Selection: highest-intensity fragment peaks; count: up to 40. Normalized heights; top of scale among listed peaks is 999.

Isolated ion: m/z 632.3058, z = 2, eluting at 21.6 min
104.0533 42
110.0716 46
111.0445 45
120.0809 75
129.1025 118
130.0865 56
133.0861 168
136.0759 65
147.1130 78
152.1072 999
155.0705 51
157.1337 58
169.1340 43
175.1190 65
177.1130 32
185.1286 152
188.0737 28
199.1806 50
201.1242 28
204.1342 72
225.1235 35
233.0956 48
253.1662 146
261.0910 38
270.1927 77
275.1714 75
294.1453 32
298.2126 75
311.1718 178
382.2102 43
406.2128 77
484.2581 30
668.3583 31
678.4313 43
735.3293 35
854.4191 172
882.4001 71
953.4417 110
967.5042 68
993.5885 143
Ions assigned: 147.1130 y1+, 204.1342 y2+, 275.1714 y3+, 406.2128 y4+, 735.3293 y7+, 882.4001 y8+, 953.4417 y9+, 311.1718 b2+, 382.2102 b3+, 129.1025 y1-H2O+, 130.0865 y1-NH3+, 294.1453 b2-NH3+, 104.0533 imm(M), 120.0809 imm(F)
Leading candidate: NK[Crotonyl]AFDDVMAGK [99%]
Mods: crotonylation on K2; Chemical formula: C55H86N14O18S; Theoretical neutral mass: 1262.5965 Da; Mass error: +0.4 ppm; Matched intensity: 28%; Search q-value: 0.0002; Protein's organism: Escherichia coli; Observed mass: 1262.597 Da; Residues whose order the peaks leave open: N1-K2, D5-V7

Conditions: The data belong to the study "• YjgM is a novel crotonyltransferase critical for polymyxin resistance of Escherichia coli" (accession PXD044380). Derived from Escherichia coli. Sample conditions: material: whole-cell protein; genotype: wild type; extract: crotonyl-lysine peptide enrichment. Cleavage enzyme: trypsin. Peptides were fragmented with HCD and the spectra were recorded on Q Exactive.